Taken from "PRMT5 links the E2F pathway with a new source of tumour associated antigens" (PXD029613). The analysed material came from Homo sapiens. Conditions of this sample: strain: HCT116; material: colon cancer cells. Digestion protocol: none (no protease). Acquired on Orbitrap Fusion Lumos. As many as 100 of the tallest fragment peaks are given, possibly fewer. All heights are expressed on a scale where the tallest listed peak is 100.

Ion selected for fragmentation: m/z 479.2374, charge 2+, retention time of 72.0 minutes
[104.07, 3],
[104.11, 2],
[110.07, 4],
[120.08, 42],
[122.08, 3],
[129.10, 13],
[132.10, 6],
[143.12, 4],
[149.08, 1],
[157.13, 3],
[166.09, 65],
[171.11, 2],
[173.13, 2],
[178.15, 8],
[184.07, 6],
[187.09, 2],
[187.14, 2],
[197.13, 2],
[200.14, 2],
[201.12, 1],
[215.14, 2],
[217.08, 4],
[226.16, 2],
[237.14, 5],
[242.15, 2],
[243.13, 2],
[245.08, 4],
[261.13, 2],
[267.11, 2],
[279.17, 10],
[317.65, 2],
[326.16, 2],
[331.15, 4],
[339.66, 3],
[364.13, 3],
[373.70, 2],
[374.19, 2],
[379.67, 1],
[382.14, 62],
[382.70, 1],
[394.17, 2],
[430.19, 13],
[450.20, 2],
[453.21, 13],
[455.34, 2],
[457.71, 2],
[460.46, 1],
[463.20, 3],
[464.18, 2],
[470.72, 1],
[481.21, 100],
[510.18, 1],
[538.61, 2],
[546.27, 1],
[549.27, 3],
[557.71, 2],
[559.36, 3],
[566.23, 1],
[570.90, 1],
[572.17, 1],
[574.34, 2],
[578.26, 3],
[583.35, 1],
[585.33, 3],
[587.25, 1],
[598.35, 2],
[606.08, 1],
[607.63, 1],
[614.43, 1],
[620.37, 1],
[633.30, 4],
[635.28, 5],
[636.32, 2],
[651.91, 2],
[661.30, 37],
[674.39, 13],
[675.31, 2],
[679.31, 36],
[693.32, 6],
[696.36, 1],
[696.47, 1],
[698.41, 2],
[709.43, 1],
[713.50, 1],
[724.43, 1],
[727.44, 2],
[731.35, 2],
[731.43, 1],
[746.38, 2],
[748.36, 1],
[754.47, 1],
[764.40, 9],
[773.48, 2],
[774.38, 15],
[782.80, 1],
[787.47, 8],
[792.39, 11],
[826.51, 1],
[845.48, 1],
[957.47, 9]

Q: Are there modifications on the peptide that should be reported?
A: Negative.

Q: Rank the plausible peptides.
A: DEHVPTLF
Assignment confidence: secure
Next best: n/a

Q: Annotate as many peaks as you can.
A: b(4) 481.21; y(1) 166.09; b(3) 382.14; immonium F 120.08; b(6)-H2O 661.30; b(6) 679.31; b(7)-H2O 774.38; a(4) 453.21; b(7) 792.39; y(2) 279.17; prec 957.47; a(7) 764.40; int HV 237.14; b(2) 245.08; a(2) 217.08; b(6)-H2O²⁺ 331.15; immonium H 110.07; b(4)-H2O 463.20; b(3)-H2O 364.13; b(5) 578.26; int TL-CO 187.14; int VP 197.13; int TL 215.14; int EH 267.11

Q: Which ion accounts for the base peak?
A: The identity of the m/z 481.21 peak is b(4): the first 4 residues (DEHV), charge 1+.

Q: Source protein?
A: 5'-AMP-activated protein kinase catalytic subunit alpha-2 (PRKAA2, P54646), residues 216 to 223.